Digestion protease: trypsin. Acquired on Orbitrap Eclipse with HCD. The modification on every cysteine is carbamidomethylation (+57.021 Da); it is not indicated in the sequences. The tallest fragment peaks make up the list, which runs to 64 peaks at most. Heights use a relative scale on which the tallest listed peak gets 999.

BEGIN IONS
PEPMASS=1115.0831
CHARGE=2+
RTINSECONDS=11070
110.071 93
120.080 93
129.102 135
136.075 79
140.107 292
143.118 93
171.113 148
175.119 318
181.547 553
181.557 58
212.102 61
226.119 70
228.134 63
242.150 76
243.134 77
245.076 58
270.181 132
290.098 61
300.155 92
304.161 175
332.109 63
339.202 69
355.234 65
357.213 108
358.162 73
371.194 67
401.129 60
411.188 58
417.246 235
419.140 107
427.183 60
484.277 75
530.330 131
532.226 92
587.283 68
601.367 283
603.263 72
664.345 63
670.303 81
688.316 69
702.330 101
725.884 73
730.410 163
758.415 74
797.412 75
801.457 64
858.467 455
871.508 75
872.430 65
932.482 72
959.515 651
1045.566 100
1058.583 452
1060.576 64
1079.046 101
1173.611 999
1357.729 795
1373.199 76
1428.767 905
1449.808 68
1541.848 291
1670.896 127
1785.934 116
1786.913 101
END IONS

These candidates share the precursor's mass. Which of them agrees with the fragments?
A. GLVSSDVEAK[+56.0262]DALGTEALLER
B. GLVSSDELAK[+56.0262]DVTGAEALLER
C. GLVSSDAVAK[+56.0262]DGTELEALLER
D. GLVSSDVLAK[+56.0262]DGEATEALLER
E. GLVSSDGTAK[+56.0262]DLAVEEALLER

(B)
Matched fragment ions of the b and y series: 11 for A, 20 for B, 11 for C, 12 for D and 11 for E.

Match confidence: very likely, 90%
Marked peaks: [(143.118, "a2"), (171.113, "b2"), (175.119, "y1"), (243.134, "int(EL)"), (245.076, "int(DE)"), (270.181, "b3"), (290.098, "int(SSD)"), (300.155, "int(K[+56.0262]D)"), (304.161, "y2"), (332.109, "int(SDE)"), (339.202, "b4-H2O"), (357.213, "b4"), (358.162, "int(DEL)"), (371.194, "int(AK[+56.0262]D)"), (417.246, "y3"), (419.140, "int(SSDE)"), (484.277, "int(LAK[+56.0262]D)"), (530.330, "y4"), (601.367, "y5"), (670.303, "b7-H2O"), (688.316, "b7"), (730.410, "y6"), (858.467, "y8"), (872.430, "b9"), (959.515, "y9"), (1058.583, "y10"), (1173.611, "y11"), (1357.729, "y12"), (1428.767, "y13"), (1541.848, "y14"), (1670.896, "y15"), (1785.934, "y16")]